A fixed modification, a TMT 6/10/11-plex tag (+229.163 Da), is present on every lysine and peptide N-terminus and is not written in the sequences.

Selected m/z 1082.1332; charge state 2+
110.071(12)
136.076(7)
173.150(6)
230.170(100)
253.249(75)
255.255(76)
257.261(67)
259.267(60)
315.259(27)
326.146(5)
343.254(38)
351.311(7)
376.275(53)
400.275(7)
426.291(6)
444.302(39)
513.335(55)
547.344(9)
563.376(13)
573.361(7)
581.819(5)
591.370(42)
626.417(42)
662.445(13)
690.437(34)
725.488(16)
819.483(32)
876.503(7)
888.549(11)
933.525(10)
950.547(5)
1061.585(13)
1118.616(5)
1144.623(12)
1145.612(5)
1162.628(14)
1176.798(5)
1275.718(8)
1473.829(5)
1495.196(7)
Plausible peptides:
1. LTFVEGGQTLYVLHK, probability 99%
Chemical formula: C96[13C]8H165N21[15N]2O26
Neutral mass: 2162.252 Da
Order not fixed by the main ion series: none
Annotation: imm H at 110.07, imm Y at 136.08, whole tag at 230.17, a1 at 315.26, b1 at 343.25, y1 at 376.28, b2-H2O at 426.29, b2 at 444.30, y2 at 513.34, a3 at 563.38, b3-H2O at 573.36, b3 at 591.37, y3 at 626.42, a4 at 662.45, b4 at 690.44, y4 at 725.49, b5 at 819.48, b6 at 876.50, y5 at 888.55, b7 at 933.53, b8 at 1061.59, b9-H2O at 1144.62, b9-NH3 at 1145.61, b9 at 1162.63, b10 at 1275.72, y11 at 1473.83

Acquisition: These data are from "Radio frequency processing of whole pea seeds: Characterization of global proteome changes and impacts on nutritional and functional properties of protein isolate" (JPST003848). This sample is of Lathyrus oleraceus subsp. oleraceus origin. Experimental condition: material: seed protein isolate. Enzyme: trypsin. Which instrument? Q Exactive.